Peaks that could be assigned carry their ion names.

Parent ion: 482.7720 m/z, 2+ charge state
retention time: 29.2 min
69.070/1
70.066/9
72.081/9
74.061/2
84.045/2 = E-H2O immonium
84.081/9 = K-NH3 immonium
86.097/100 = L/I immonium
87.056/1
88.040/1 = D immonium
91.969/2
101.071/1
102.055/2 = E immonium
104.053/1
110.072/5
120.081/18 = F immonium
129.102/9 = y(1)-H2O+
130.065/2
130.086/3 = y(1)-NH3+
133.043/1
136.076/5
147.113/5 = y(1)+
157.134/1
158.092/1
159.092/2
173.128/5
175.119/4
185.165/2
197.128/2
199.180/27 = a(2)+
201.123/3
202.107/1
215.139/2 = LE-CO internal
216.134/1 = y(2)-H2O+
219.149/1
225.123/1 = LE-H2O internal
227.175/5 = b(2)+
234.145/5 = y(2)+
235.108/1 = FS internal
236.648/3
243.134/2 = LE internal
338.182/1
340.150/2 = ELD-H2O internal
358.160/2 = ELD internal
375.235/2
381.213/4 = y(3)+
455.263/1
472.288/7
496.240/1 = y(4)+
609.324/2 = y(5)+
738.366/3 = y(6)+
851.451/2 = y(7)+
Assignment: LLELDFSK
Probability correct: 99%
Modifications: none | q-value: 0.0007 | Order taken from the database: none

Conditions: Digested with trypsin. These are HCD spectra acquired on Q Exactive.